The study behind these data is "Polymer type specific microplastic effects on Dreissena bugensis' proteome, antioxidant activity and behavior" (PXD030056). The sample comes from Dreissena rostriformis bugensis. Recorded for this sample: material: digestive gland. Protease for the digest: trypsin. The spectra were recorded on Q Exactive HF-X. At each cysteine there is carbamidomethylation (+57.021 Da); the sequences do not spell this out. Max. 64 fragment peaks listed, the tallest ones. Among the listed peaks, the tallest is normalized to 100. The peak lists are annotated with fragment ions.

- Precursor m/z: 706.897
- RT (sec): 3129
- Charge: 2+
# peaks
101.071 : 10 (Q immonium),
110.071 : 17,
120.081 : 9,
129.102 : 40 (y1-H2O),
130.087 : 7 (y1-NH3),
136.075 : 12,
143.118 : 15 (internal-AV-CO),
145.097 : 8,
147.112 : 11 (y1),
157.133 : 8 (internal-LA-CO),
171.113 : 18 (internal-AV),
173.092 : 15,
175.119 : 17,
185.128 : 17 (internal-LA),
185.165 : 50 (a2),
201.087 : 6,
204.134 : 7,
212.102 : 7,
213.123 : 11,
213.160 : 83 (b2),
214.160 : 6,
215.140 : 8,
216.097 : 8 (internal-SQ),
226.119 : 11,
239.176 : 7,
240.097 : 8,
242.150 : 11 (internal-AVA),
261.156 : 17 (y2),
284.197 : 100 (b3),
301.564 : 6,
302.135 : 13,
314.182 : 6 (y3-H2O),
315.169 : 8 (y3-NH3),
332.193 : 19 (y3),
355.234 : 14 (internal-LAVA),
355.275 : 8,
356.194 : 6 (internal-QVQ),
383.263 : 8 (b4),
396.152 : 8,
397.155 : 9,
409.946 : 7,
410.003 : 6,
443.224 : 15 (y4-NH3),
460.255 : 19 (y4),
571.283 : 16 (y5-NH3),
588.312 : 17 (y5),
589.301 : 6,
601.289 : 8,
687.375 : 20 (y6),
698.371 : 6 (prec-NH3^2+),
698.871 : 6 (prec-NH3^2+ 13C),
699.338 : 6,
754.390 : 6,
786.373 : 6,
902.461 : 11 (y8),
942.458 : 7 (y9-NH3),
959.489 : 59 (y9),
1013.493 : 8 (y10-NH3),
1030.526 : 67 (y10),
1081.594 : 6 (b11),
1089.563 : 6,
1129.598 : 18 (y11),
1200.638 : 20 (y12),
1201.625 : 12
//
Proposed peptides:
* VLAVAGSQVQQANK (prob. 99%)
Mods: none
Chemical formula: C60H105N19O20
Explained intensity: 75%
Neutral mass: 1411.779 Da
Order taken from the database: V1-L2, S7-Q8